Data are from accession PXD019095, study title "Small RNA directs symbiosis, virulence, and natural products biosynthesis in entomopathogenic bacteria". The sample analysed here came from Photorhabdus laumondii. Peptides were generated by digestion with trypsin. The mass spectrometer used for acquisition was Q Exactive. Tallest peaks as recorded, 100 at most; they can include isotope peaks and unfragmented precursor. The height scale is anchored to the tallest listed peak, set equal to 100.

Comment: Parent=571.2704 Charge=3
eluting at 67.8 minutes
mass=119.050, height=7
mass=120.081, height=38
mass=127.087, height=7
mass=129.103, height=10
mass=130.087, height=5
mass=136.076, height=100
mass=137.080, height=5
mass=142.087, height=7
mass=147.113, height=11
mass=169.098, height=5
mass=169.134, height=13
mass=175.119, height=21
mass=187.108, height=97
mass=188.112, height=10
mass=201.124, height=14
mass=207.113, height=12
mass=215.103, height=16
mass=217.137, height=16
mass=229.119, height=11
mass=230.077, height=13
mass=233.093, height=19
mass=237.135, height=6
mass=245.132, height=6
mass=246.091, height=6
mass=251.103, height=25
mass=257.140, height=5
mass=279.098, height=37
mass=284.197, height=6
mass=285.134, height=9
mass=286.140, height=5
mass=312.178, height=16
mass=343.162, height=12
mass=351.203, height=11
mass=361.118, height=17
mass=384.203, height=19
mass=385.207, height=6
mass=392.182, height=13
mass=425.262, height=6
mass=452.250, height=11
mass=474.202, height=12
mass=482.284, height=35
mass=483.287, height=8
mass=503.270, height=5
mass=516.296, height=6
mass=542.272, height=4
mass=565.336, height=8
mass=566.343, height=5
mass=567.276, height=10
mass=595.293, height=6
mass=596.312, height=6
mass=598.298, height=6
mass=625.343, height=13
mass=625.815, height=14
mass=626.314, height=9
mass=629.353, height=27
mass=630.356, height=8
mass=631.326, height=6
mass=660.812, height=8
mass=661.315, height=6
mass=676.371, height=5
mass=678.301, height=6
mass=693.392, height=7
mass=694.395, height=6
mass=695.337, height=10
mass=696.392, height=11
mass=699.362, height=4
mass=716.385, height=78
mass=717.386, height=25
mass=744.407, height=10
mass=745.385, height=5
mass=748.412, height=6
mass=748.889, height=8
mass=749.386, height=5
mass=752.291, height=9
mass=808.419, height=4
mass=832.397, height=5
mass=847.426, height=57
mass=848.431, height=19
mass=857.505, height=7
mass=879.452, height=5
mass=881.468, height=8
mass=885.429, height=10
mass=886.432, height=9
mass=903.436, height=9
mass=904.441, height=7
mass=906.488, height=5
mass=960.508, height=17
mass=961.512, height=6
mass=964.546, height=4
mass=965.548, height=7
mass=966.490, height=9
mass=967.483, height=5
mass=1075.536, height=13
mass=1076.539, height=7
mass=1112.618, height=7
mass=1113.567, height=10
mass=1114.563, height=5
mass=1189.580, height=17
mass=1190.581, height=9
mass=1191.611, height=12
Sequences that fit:
1. YDLMNDLMSFGIHR: 0.99
Modified residues: none; Molecular formula: C75H114N20O22S2; Error: +2.1 ppm; Matched intensity: 55%; Protein: Ubiquinone/menaquinone biosynthesis C-methyltransferase UbiE (ubiE, Q7MZ81); Protein's organism: Photorhabdus laumondii
Fragment annotation: F immonium at 120.081, Y immonium at 136.076, Y immonium iso1 at 137.080, y1 at 175.119, int. DL-28 at 201.124, int. LM-28 at 217.137, int. DL at 229.119, int. ND at 230.077, int. LM at 245.132, int. MN at 246.091, a2 at 251.103, b2 at 279.098, y2 at 312.178, int. NDL at 343.162, int. MND at 361.118, b3 at 392.182, y3 at 425.262, int. DLMN at 474.202, y4 at 482.284, y4 iso1 at 483.287, y10^2 at 595.293, y5 at 629.353, y5 iso1 at 630.356, y11^2 at 660.812, y11^2 iso1 at 661.315, y6-17 at 699.362, y6 at 716.385, y6 iso1 at 717.386, b6 at 752.291, y7 at 847.426, y7 iso1 at 848.431, y8 at 960.508, y8 iso1 at 961.512, y9 at 1075.536, y9 iso1 at 1076.539, y10 at 1189.580, y10 iso1 at 1190.581
Likely interfering peptide: DVFVHFSAIQITGFK, 3+, precursor 570.31. Ions: y1 at 147.113, b2 at 215.103, y3 at 351.203, y4 at 452.250, y5 at 565.336, b5 at 598.298, y6 at 693.392, b7 at 832.397, b8 at 903.436, y9 at 964.546